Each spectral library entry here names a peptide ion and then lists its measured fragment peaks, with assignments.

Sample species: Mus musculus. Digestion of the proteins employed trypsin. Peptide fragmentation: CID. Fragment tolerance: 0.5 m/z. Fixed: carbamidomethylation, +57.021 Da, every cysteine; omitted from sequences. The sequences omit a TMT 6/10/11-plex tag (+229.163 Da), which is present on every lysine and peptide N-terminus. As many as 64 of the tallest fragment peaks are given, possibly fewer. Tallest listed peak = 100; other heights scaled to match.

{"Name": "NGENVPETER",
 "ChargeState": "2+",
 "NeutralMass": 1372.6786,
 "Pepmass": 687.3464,
 "peaks": [[679.1,100,"precursor-17(2+)"],[744.2,37],[743.2,30,"b5"],[970.3,29],[1200.5,20],[405.2,19,"y3"],[631.2,16,"y5"],[665.8,16],[530.2,14,"b3"],[644.2,14,"b4"],[632.2,14],[845.2,13],[1217.4,13],[1031.3,11],[1220.4,11],[645.2,10],[670.1,10],[1219.4,9],[1218.4,9],[969.3,9,"b7"],[716.3,9],[615.2,8],[614.1,8,"y5-17"],[715.2,8],[406.2,7],[1145.5,7],[1216.4,6],[844.3,6,"y7"],[531.2,6,"b3 13C"],[344.2,6,"b1"],[653.0,5],[666.7,4],[974.3,4],[388.2,4,"y3-17"],[652.3,4],[635.1,3],[656.9,3],[597.2,3],[572.1,3],[731.3,3],[230.1,3],[1199.3,3,"b9"],[401.3,3,"b2"],[1071.4,3],[1030.2,3,"y9"],[664.9,3],[1202.2,3],[1182.3,3,"b9-17"],[669.1,2],[646.5,2],[730.2,2,"y6"],[745.2,2],[828.2,2],[726.3,2,"b5-17"],[345.2,2],[1144.2,2],[457.2,2],[1172.4,2],[846.2,2],[671.1,2],[400.3,2],[657.9,2],[942.3,2],[502.3,2]]}
Conf.: 0.99

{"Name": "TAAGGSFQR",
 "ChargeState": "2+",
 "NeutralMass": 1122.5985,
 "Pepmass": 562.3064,
 "peaks": [[553.3,100,"precursor-18(2+)"],[530.2,89,"b4"],[509.4,73],[540.6,51],[545.1,27],[544.2,27],[793.2,23,"y8"],[527.4,19],[535.8,18],[674.2,17,"b6"],[949.3,16,"b8"],[547.1,16],[821.2,16,"b7"],[517.8,15],[556.5,15],[548.2,15],[526.6,14],[966.2,14],[968.2,14],[331.2,13,"b1"],[230.1,12],[722.3,12,"y7"],[967.2,12],[376.2,11],[529.2,11],[555.7,10],[965.2,10],[894.2,10],[473.2,10,"b3"],[530.8,9],[402.1,8,"b2"],[542.4,8],[532.1,8],[969.2,8],[471.0,8],[482.8,7],[444.4,7],[651.1,7,"y6"],[531.5,7],[537.9,7],[653.1,6],[501.1,6],[505.2,6],[718.8,6],[765.0,6],[551.4,6],[554.5,5],[534.0,5],[550.2,5],[507.3,5],[303.2,4],[557.2,4],[286.0,4,"y2-17"],[764.0,4],[248.2,4],[587.1,4,"b5"],[691.1,4],[360.8,4],[439.1,4],[416.0,4],[546.0,4],[430.5,4],[683.9,4],[175.0,4,"y1"]]}
Conf.: 0.99

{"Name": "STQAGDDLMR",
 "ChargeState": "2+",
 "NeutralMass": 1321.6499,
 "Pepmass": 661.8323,
 "peaks": [[904.4,100,"b7"],[534.3,71,"y4"],[419.3,69,"y3"],[789.3,64,"b6"],[652.9,51,"precursor-18(2+)"],[1148.5,19,"b9"],[611.7,19],[626.7,17],[1017.5,16,"b8"],[546.3,11,"b3"],[1006.3,10,"y9"],[639.7,10],[777.2,9,"y7"],[643.9,9],[617.3,9,"b4"],[1165.4,8],[1168.4,7],[1167.4,7],[635.3,7],[1164.4,7],[739.4,6],[1093.4,6],[640.6,6],[655.8,6],[1166.5,5],[574.3,5],[420.2,5,"y3 13C"],[646.8,5],[618.2,5],[706.1,5],[289.2,5],[790.3,5,"b6 13C"],[602.9,4],[317.3,4,"b1"],[650.0,4],[631.2,4,"y5-18"],[418.3,3,"b2"],[376.2,3],[230.3,3],[517.2,3,"y4-17"],[641.4,3],[629.9,3],[288.0,3],[807.3,3],[674.3,3,"b5"],[886.2,3],[692.4,3],[402.1,3,"y3-17"],[740.4,3],[887.1,2],[888.1,2],[738.4,2],[324.3,2],[306.1,2,"y2"],[575.3,2],[705.2,2],[547.3,2,"b3 13C"],[648.2,2],[650.9,2],[528.1,2],[384.2,2],[509.4,2],[639.1,2],[868.3,2]]}
Conf.: 0.99

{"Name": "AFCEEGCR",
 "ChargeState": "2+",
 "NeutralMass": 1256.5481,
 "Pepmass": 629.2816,
 "peaks": [[866.4,100,"b5"],[521.3,69,"y4"],[737.3,68,"b4"],[392.2,66,"y3"],[583.8,48],[620.6,46,"precursor-18(2+)"],[957.3,34,"y7"],[608.4,32,"b3"],[1100.3,29],[589.0,29],[1103.4,28],[575.8,24],[1083.4,24,"b7"],[574.8,24],[1102.3,23],[691.3,22],[230.3,21],[923.3,20,"b6"],[448.3,20,"b2"],[647.3,19],[376.3,19],[301.2,18,"b1"],[592.3,17],[1028.5,17],[1099.4,15],[810.2,15,"y6"],[593.6,14],[1101.3,14],[838.5,13],[597.6,12],[623.1,12],[746.6,11],[611.4,11],[598.3,9],[375.1,9,"y3-17"],[709.4,8,"a4"],[599.3,8],[647.9,8],[505.4,7],[565.3,7],[580.0,7],[738.4,7,"b4 13C"],[273.2,6,"a1"],[755.4,6],[1055.4,6,"a7"],[487.7,6],[576.8,6],[318.2,6,"y2-17"],[650.2,5,"y5"],[958.5,5],[911.4,5],[420.3,4,"a2"],[681.9,4],[357.1,4],[602.5,4],[692.3,4],[539.2,4],[393.2,4,"y3 13C"],[433.7,4],[756.1,3],[517.5,3],[596.4,3],[503.3,3,"y4-18"],[520.7,3]]}
Conf.: 0.99

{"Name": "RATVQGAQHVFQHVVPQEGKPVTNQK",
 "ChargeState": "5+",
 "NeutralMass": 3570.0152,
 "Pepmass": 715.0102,
 "peaks": [[842.6,100,"b6"],[630.1,79,"b15(3+)"],[597.1,60,"b14(3+)"],[562.0,43],[892.1,39,"y12(2+)"],[564.0,32,"b13(3+)"],[944.7,27,"b15(2+)"],[693.8,21],[777.0,14,"b12(2+)"],[554.7,9],[595.0,9],[639.3,8,"b4-18 or b10(2+)"],[587.7,8],[680.0,8],[706.7,7],[620.7,6],[895.3,6],[518.5,5],[706.1,5],[703.1,5],[665.4,5,"y8(2+)"],[1010.3,4,"y14(2+)"],[941.3,4],[662.1,3],[673.6,3],[845.2,3],[705.1,3],[854.0,3],[894.6,3],[588.3,3],[704.0,2],[674.3,2],[896.1,2],[729.6,2],[942.3,2],[915.3,2],[688.7,2],[768.4,2],[631.7,2],[748.1,2],[631.1,2],[521.4,2],[691.5,2],[694.7,2],[393.5,2],[893.5,2],[846.0,2],[689.6,2],[664.7,2],[697.1,2],[558.6,2],[385.0,2],[698.7,2],[564.9,2],[688.0,2],[625.4,2],[700.3,2],[728.0,2],[376.2,2],[709.1,2],[799.6,1],[834.0,1],[793.8,1],[549.5,1]]}
Conf.: 0.99